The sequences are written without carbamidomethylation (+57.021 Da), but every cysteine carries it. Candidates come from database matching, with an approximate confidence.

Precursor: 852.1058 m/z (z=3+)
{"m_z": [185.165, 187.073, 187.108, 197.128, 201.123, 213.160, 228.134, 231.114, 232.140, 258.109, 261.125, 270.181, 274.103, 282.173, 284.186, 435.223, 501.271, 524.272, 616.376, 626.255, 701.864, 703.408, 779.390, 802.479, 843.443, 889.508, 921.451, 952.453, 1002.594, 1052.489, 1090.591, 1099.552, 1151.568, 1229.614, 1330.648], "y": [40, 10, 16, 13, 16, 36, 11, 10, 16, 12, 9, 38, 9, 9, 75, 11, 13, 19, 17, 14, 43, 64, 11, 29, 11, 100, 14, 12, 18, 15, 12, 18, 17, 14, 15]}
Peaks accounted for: 889.51 [y9], 703.41 [y7], 802.48 [y8], 1002.59 [y10], 1151.57 [b10], 616.38 [y6], 232.14 [y2], 201.12 [a2], 187.11 [int. VS], 1052.49 [b9], 921.45 [b8], 626.26 [b5], 197.13 [int. PV], 258.11 [int. EQ], 187.07 [int. GE], 231.11 [int. VM], 274.10 [int. SGE]
Potential peptides:
1. EVEMHPVVMVSGEQISVSGTIIGR, 90%
Modifications: none
Calculated mass: 2553.2931 Da
Intensity explained: 49%
From protein: Adventurous gliding motility protein AglS (aglS, Q1CX96)
Precursor neutral mass: 2553.296 Da
Stretches of unproven order: E1-H5, P6-V8, S11-Q14, G19-I22, G23-R24

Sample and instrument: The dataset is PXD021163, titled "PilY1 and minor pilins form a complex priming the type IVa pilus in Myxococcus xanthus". The sample comes from Myxococcus xanthus DK 1622. For digestion, trypsin was used. Instrument = Q Exactive.